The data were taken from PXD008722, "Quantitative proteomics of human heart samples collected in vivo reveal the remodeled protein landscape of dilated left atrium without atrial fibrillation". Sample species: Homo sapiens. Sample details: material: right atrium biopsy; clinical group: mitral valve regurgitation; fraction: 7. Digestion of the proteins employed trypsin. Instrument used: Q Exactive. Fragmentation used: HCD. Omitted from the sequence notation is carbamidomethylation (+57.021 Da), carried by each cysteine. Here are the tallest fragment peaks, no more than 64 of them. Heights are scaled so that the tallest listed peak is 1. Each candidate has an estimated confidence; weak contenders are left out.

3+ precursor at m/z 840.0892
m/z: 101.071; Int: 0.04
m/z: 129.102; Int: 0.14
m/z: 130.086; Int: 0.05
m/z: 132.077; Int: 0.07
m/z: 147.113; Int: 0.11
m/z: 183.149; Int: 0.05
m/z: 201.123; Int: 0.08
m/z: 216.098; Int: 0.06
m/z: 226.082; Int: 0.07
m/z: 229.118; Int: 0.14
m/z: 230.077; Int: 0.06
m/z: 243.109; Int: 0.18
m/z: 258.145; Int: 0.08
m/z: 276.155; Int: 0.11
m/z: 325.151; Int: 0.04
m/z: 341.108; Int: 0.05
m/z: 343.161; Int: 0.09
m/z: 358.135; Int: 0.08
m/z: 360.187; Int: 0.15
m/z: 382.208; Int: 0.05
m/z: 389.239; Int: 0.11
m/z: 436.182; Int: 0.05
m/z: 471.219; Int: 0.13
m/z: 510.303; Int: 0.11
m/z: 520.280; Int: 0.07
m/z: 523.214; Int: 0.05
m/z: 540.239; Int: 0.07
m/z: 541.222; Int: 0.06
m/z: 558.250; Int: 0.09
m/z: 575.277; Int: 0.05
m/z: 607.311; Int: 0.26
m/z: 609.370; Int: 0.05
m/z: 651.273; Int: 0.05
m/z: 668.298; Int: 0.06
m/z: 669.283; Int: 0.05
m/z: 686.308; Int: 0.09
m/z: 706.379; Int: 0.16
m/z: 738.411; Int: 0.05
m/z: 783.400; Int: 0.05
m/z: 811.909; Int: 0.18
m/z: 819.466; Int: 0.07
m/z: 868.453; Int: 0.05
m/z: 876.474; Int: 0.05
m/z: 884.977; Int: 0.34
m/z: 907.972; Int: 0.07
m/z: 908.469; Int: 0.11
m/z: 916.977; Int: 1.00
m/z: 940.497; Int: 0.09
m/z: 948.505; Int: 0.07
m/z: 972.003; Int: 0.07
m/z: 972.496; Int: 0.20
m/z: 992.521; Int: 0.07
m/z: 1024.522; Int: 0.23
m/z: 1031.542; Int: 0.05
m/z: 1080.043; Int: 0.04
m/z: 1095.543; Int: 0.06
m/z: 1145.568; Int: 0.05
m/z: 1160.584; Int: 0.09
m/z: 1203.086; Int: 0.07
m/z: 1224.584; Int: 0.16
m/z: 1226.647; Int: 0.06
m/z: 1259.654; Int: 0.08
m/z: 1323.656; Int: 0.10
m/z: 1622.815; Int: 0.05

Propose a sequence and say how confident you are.
IDNQSQPLGNKVEM(ox)EIVSMLEK, probability 99%

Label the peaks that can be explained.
{"101.071": "Q immonium", "129.102": "y1-H2O", "130.086": "y1-NH3", "147.113": "y1", "201.123": "a2", "216.098": "internal QS", "229.118": "b2", "230.077": "internal DN", "243.109": "internal NQ", "258.145": "y2-H2O", "276.155": "y2", "325.151": "b3-H2O", "343.161": "b3", "358.135": "internal DNQ", "382.208": "internal PLGN", "389.239": "y3", "471.219": "b4", "510.303": "internal PLGNK", "520.280": "y4", "540.239": "b5-H2O", "541.222": "b5-NH3", "558.250": "b5", "607.311": "y5", "609.370": "internal PLGNKV", "668.298": "b6-H2O", "669.283": "b6-NH3", "686.308": "b6", "706.379": "y6", "783.400": "y13²⁺", "811.909": "y14²⁺", "819.466": "y7", "868.453": "y15²⁺", "884.977": "y16-CH4SO²⁺", "907.972": "y16-H2O²⁺", "908.469": "y16-NH3²⁺", "916.977": "y16²⁺", "948.505": "y8", "972.003": "y17-H2O²⁺", "972.496": "y17-NH3²⁺", "992.521": "y18-CH4SO²⁺", "1024.522": "y18²⁺", "1031.542": "y9-CH4SO", "1080.043": "y19-NH3²⁺", "1095.543": "y9", "1145.568": "y20²⁺", "1160.584": "y10-CH4SO", "1203.086": "y21²⁺", "1224.584": "y10", "1259.654": "y11-CH4SO", "1323.656": "y11", "1622.815": "y14"}